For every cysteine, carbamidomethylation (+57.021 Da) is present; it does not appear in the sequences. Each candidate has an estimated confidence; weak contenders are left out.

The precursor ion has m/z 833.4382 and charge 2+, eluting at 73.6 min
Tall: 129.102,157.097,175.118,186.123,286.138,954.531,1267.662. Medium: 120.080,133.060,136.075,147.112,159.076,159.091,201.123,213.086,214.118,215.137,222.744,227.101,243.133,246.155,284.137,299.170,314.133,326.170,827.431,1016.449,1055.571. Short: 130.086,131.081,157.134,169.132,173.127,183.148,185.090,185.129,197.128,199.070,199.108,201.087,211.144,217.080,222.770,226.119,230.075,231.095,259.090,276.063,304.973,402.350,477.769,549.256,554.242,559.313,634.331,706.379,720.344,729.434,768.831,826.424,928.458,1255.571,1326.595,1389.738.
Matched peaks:
- y1 +R, 175.118
- y2 +A, 246.155
- y5 +IAE, 559.313
- y9, 954.531
- y9(2+), 477.769
- y10 +T, 1055.571
- y12 +PD, 1267.662
- y12(2+), 634.331
- b2 +GV, 157.097
- b3 +E, 286.138
- a2, 129.102
- int(IA-28), 157.134
- int(LP-28), 183.148
- int(PD-28), 185.090
- int(IA), 185.129
- int(DT-18), 199.070
- int(TP), 199.108
- int(AE), 201.087
- int(LP), 211.144
- int(PD), 213.086
- int(EL-28), 215.137
- int(DT), 217.080
- int(PQ), 226.119
- int(EL), 243.133
- int(QGL), 299.170
- int(PDT), 314.133
- int(LPD), 326.170
ID: GVELPDTPQGLIAEAR, probability 99%
Modifications: none
Formula: C72H120N20O25
Calculated monoisotopic mass: 1664.8733 Da
Error: -6.9 ppm
Bond coverage: 8 of 15
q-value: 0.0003
Source protein: Endoglin (Eng, Q63961)
Position in protein: 289-304
Residues the ladder does not order: G1-V2, P5-D6, P8-L11, I12-E14

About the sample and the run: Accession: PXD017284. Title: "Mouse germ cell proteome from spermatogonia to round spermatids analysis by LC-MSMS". Sampled organism(s): Mus musculus. Lysis in urea/thiourea/SDS buffer, DTT reduction, IAM alkylation, trypsin digestion; high-pH reversed-phase fractionation into five fractions; Ultimate 3000 nanoLC with Q Exactive HF data-dependent MS/MS. Sample details: material: male germ cells; fraction: fraction 1. Digest: trypsin. Instrument: Q Exactive HF; fragmentation: HCD.